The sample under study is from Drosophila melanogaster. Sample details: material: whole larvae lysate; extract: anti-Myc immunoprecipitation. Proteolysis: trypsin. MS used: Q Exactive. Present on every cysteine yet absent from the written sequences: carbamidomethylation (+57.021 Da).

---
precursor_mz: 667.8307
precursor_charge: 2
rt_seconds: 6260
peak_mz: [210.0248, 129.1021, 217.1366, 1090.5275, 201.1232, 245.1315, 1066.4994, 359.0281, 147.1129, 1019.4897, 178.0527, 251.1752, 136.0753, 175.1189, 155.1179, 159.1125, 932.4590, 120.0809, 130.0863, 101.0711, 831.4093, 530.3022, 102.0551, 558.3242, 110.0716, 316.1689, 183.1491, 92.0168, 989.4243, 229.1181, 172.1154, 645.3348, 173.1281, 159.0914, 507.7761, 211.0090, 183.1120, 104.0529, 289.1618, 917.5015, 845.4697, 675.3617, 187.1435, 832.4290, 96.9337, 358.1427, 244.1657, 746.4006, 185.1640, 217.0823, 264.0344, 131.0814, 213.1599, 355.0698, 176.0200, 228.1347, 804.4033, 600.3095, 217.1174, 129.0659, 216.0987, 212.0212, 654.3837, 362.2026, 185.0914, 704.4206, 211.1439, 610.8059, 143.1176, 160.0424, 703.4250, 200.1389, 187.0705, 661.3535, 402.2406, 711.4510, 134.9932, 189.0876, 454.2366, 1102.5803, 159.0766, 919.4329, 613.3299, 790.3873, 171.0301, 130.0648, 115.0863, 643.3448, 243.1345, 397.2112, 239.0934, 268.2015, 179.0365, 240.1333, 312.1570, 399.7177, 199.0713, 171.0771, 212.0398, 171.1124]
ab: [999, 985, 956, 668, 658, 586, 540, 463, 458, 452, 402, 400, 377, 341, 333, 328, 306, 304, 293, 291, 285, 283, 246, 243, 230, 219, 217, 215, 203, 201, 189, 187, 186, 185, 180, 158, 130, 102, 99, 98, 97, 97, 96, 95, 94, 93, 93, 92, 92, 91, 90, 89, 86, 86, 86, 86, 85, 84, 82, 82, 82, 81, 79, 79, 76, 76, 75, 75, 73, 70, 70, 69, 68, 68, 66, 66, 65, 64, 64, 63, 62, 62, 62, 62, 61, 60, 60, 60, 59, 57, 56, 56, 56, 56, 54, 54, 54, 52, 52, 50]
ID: MLASTWDQIGGR
Match probability: 99%
Modified residues: none
Calculated monoisotopic mass: 1333.6449 Da
Mass error: +1.5 ppm
Intensity explained: 27%
Cleavages seen: 8 of 11
Taxon: Drosophila melanogaster
Observed mass: 1333.647 Da
Stretches of unproven order: M1-L2, Q8-I9
Annotation: immonium Q at 101.0711, immonium M at 104.0529, immonium W at 159.0914, y1 at 175.1189, a2 at 217.1366, internal-IGG at 228.1347, b2 at 245.1315, y3 at 289.1618, b3 at 316.1689, y5 at 530.3022, y6 at 645.3348, y7 at 831.4093, y8 at 932.4590, y9 at 1019.4897, y10 at 1090.5275